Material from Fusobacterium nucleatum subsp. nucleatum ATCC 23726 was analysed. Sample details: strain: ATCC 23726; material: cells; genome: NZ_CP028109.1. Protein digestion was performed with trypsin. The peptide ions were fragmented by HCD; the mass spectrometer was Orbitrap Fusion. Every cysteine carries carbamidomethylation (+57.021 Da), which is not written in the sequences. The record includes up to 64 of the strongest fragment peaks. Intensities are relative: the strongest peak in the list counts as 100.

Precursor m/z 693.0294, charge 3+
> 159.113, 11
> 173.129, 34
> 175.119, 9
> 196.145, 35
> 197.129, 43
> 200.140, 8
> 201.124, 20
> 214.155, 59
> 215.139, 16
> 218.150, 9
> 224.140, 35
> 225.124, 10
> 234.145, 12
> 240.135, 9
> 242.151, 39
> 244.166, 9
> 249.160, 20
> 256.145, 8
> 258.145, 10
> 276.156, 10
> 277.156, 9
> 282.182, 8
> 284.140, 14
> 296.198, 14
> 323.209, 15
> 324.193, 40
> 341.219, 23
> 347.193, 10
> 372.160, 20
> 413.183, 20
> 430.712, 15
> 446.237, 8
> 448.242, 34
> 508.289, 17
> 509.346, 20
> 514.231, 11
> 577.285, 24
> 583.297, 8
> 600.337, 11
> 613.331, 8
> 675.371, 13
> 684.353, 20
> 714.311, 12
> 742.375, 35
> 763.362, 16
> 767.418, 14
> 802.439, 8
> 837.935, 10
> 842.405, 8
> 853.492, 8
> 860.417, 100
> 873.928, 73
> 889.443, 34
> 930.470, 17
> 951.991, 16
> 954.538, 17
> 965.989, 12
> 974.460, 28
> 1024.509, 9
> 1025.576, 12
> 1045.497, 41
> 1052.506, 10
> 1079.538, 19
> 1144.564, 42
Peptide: VRDELEFYATGPRPDLAK
Confidence: 99%
Mods: none
Elemental formula: C93H145N25O29
Mass error: +1.1 ppm
Intensity explained: 21%
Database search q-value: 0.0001
Protein: L-rhamnonate dehydratase (HMPREF0397_0445, D5RB60)
Position in protein: 154-171
Observed mass: 2076.066 Da
Residues whose order the peaks leave open: V1-L5, G11-D15
Peak identities:
y2 218.150
y8 853.492
y9 954.538
y10 1025.576
b5 613.331
b6 742.375
b7 889.443
b8 1052.506
b15²⁺ 873.928
b16²⁺ 930.470
b17²⁺ 965.989
y2-H2O 200.140
y2-NH3 201.124
a8 1024.509